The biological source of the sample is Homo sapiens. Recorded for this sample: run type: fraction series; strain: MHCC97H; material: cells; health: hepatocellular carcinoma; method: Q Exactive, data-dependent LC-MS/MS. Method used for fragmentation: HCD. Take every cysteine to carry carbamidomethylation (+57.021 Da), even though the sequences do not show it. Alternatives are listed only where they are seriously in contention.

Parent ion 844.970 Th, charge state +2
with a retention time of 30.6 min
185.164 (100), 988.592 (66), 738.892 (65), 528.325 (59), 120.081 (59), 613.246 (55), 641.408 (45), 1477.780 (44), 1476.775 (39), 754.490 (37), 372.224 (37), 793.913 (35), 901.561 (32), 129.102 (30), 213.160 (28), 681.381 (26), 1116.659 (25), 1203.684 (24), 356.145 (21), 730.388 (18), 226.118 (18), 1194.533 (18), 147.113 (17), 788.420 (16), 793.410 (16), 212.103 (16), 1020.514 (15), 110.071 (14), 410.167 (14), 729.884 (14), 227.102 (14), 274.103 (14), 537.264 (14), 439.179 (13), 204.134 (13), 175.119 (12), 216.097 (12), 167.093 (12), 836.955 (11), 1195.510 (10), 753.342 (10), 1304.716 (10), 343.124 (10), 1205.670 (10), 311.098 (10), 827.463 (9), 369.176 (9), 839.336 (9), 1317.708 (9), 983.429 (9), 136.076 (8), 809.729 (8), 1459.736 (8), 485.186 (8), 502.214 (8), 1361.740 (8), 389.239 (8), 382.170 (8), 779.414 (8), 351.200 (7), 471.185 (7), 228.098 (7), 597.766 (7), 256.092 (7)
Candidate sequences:
- LVN[Deamidated]GTSQSFIIRPQK (confidence 99%)
Mods: deamidation on N3
Molecular formula: C75H125N21O23
Calculated monoisotopic mass: 1687.9257 Da
Bond coverage: 13 of 14
Protein match: Focal adhesion kinase 1 (PTK2, Q05397)
Organism: Homo sapiens
Residues whose order the peaks leave open: P13-Q14
Peak assignments:
185.164 → a2
988.592 → y8
738.892 → y13^2+
528.325 → y4
120.081 → Imm-F
641.408 → y5
1477.780 → y13 M+1
1476.775 → y13
754.490 → y6
372.224 → y3
901.561 → y7
129.102 → y1-H2O
213.160 → b2
681.381 → y12^2+
1116.659 → y9
1203.684 → y10
730.388 → y13-H2O^2+ M+1
226.118 → int PQ
147.113 → y1
788.420 → y14^2+
729.884 → y13-H2O^2+
274.103 → int N[Deamidated]GT
216.097 → int SQ
1304.716 → y11
1317.708 → b12
1361.740 → y12
779.414 → y14-H2O^2+
256.092 → int N[Deamidated]GT-H2O